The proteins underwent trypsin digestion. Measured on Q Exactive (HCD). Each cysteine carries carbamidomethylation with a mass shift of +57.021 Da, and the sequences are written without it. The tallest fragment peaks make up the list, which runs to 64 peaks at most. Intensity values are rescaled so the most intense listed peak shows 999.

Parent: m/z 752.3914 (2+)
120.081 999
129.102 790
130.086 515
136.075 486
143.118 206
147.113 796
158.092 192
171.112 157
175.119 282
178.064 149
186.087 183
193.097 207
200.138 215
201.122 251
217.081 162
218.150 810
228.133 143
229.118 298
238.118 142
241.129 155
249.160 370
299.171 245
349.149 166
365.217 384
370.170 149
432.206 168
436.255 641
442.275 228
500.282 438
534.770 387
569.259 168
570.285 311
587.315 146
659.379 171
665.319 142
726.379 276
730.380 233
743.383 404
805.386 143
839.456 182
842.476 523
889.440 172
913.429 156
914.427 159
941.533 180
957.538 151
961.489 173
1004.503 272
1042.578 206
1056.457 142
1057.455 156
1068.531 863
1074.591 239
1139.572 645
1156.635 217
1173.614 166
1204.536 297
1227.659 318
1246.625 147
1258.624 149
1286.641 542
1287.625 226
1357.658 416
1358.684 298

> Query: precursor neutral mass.
1502.768 Da, i.e. (m/z − 1.00728) × 2.

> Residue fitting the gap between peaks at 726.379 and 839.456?
The match is leucine or isoleucine (L/I): gap 113.077, residue mass 113.084.

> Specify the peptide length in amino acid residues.
It has 13 residues.

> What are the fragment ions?
147.113	y1+
218.150	y2+
365.217	y3+
436.255	y4+
665.319	y6+
1004.503	y9+
1246.625	y11+
500.282	b4+
726.379	b6+
839.456	b7+
1068.531	b9+
534.770	b9++
1139.572	b10+
570.285	b10++
1286.641	b11+
1357.658	b12+
129.102	y1-H2O+
130.086	y1-NH3+
200.138	y2-H2O+
201.122	y2-NH3+
889.440	y8-H2O+
241.129	b2-NH3+
370.170	b3-NH3+
743.383	prec-H2O++
228.133	int. LN
569.259	int. PELND
120.081	imm(F)

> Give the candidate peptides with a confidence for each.
TRELPELNDAFAK
Confidence: high, 99%

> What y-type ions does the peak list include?
y1, y2, y3, y4, y6, y9 and y11.

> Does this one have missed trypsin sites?
1 missed, following R2.